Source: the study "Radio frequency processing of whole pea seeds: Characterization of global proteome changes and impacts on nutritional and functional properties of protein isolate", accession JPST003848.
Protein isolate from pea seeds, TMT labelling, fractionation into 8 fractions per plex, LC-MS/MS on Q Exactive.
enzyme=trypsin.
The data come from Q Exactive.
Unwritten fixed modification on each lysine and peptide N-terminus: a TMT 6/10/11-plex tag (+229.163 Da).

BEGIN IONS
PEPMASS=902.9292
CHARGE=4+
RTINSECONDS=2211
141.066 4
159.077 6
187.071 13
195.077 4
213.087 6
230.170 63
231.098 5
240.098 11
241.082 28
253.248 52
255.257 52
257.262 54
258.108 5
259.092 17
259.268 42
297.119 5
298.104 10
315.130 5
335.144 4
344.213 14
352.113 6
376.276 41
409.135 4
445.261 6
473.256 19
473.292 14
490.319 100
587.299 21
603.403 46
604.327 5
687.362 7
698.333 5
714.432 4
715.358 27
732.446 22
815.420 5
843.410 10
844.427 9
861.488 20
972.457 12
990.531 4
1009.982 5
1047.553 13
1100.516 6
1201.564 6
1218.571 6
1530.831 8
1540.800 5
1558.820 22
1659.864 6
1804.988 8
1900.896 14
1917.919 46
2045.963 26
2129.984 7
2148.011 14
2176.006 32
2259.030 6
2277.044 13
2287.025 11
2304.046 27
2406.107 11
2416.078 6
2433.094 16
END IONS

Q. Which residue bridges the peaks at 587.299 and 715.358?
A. Measured gap 128.059 versus residue mass 128.059: a match to glutamine (Q).

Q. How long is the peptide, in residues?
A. A total of 24 residues.

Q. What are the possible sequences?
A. NENQQEQTKEDDEEEEQGEEEINK - confident, 99%

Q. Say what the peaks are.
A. 376.276 = y(1), 490.319 = y(2), 603.403 = y(3), 732.446 = y(4), 861.488 = y(5), 990.531 = y(6), 1047.553 = y(7), 344.213 = b(1), 473.256 = b(2), 587.299 = b(3), 715.358 = b(4), 843.410 = b(5), 972.457 = b(6), 1100.516 = b(7), 1201.564 = b(8), 1558.820 = b(9), 1917.919 = b(12), 2176.006 = b(14), 473.292 = y(2)-NH3, 714.432 = y(4)-H2O, 698.333 = b(4)-NH3, 1540.800 = b(9)-H2O, 1900.896 = b(12)-NH3, 2287.025 = b(15)-H2O, 2416.078 = b(16)-H2O, 445.261 = a(2), 687.362 = a(4), 815.420 = a(5), 1530.831 = a(9), 2148.011 = a(14), 159.077 = int(GE-CO), 187.071 = int(GE), 231.098 = int(EE-CO), 240.098 = int(QE-H2O), 241.082 = int(EE-H2O), 258.108 = int(QE), 259.092 = int(EE), 297.119 = int(EQG-H2O), 315.130 = int(EQG), 230.170 = whole tag

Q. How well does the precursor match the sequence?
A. +0.6 ppm, based on a calculated m/z of 902.9286.